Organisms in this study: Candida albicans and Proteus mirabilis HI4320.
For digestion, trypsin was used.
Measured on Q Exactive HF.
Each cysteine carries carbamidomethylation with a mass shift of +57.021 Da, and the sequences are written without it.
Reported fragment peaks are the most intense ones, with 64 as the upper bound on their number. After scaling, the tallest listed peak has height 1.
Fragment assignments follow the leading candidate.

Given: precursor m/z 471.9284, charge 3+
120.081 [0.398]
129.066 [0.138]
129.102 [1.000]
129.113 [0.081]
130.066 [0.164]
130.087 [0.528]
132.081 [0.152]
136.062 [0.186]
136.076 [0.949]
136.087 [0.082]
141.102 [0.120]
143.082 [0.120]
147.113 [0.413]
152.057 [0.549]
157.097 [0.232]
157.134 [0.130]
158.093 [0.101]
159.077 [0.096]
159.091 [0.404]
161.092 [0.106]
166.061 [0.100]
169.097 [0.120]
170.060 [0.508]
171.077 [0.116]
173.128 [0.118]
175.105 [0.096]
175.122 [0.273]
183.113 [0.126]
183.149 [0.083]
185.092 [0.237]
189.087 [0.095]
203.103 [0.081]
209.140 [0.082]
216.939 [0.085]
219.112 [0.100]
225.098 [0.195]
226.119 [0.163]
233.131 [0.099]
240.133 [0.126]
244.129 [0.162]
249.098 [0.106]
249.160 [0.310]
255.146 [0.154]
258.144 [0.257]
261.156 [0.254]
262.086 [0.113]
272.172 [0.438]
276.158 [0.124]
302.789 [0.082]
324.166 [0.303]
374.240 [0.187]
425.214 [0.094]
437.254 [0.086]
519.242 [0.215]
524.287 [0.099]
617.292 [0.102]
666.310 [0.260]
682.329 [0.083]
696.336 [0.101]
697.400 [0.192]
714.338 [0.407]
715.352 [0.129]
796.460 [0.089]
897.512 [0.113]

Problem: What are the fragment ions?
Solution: 129.102: y1-18; 130.087: y1-17; 147.113: y1; 261.156: y2; 697.400: y6; 374.240: y3; 244.129: y2-17; 129.066: b2; 897.512: y8

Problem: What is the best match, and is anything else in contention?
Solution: AGVSTTTVSHVINK [very high]

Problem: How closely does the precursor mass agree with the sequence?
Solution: That is an error of +0.7 ppm, since the calculated m/z is 471.9281.

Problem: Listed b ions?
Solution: b2.